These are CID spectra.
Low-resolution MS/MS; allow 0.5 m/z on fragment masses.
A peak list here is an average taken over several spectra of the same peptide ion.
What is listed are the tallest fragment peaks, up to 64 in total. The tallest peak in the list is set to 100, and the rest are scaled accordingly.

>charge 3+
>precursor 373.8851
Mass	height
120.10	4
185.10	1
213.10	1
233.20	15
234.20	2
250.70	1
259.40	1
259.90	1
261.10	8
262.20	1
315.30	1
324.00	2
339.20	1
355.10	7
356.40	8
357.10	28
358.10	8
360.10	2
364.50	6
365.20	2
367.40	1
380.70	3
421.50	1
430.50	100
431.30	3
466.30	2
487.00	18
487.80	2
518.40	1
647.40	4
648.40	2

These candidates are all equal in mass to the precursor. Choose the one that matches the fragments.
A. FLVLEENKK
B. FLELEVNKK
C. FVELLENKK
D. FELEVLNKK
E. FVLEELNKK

A: FLVLEENKK. Matched b and y fragment ions: 9 for A, 3 for B, 3 for C, 1 for D and 3 for E.

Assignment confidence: very high
Assigned peaks:
y7 2+: 430.50
b6-H2O 2+: 357.10
y8 2+: 487.00
a2: 233.20
b2: 261.10
y5: 647.40
y6 2+: 380.70
y5 isotope: 648.40